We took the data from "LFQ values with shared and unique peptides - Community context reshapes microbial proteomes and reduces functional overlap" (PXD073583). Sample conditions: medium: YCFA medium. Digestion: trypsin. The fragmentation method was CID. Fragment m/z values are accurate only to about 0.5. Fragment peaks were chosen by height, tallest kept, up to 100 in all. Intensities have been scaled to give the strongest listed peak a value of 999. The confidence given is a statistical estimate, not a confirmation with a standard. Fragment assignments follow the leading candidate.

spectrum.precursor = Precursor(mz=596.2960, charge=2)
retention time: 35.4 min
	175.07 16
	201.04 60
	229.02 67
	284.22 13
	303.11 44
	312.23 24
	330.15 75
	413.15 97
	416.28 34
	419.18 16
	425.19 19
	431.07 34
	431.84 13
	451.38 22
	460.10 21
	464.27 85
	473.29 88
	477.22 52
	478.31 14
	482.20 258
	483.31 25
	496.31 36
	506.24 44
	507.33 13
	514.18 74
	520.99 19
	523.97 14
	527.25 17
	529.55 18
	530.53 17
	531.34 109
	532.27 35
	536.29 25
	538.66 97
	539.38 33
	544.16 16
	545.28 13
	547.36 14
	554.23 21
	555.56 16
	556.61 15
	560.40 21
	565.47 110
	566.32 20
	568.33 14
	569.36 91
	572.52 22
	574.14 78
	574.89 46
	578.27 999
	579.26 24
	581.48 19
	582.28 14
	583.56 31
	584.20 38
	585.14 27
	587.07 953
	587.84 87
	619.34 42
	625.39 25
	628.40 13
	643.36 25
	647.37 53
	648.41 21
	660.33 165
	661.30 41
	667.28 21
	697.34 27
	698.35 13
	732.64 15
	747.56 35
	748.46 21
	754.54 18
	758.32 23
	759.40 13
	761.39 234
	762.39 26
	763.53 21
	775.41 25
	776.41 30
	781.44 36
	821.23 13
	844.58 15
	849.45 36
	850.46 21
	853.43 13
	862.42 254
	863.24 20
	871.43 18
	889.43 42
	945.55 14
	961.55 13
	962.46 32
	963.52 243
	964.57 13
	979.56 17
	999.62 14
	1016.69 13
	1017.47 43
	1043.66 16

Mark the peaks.
y2 +QR 303.11, y3 +I 416.28, y4 +D 531.34, y5 +E 660.33, y6 +T 761.39, y7 +T 862.42, y8 +T 963.52, y8(2+) 482.20, y9(2+) +L 538.66, b2 +DL 229.02, b3 +T 330.15, b5 +TT 532.27, b6 +E 661.30, b7 +D 776.41, b8 +I 889.43, b9 +Q 1017.47, y8-H2O(2+) 473.29, b3-H2O 312.23, b4-H2O 413.15, b7-H2O 758.32, a2 201.04, parent-H2O(2+) 587.07, b7-H2O+i 759.40, y6+i 762.39, y7+i 863.24, y8+i 964.57

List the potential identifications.
DLTTTEDIQR (99%)

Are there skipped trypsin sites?
Zero missed sites.

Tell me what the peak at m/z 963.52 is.
What appears at m/z 963.52 is y8, namely the last 8 residues (TTTEDIQR), charge 1+.

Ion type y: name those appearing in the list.
y2, y3, y4, y5, y6, y7, y8 and y9.